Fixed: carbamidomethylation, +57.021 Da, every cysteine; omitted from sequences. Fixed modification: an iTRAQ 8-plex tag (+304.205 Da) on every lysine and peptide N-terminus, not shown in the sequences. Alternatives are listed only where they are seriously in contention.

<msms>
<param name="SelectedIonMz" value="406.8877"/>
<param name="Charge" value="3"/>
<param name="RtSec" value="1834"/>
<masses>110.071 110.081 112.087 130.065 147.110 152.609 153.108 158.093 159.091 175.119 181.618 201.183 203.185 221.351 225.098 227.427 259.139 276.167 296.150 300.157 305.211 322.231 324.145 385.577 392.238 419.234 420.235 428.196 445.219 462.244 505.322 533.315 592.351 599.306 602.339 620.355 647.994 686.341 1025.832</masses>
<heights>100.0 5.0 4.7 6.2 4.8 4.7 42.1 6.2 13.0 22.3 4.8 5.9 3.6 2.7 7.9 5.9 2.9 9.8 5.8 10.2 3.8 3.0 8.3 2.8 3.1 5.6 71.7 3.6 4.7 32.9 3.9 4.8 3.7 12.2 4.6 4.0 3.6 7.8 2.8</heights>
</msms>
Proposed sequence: DLSHWTR (0.99)
Molecular formula: C47[13C]7H83N16[15N]O15
Intensity explained: 76%
Bonds covered: 6 of 6
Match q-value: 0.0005
Residues the ladder does not order: none
Assigned peaks: [(110.071, "immonium H"), (112.087, "immonium R-17"), (158.093, "y1-17"), (159.091, "immonium W"), (175.119, "y1"), (225.098, "int. SH"), (259.139, "y2-17"), (276.167, "y2"), (296.150, "int. HW-28"), (300.157, "y4(2+)"), (305.211, "cleaved tag"), (324.145, "int. HW"), (392.238, "a1"), (420.235, "b1"), (445.219, "y3-17"), (462.244, "y3"), (505.322, "a2"), (533.315, "b2"), (592.351, "a3"), (599.306, "y4"), (602.339, "b3-18"), (620.355, "b3"), (686.341, "y5")]

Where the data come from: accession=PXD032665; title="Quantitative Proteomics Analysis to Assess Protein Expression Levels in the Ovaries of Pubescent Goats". Organism(s): Capra hircus. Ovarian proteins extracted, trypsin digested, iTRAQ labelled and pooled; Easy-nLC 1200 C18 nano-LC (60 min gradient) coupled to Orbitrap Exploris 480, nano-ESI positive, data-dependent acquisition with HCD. Recorded for this sample: strain: Anhui white goat; material: ovary; itraq mix: prepubertal and pubertal ovaries. Proteolysis was carried out with trypsin.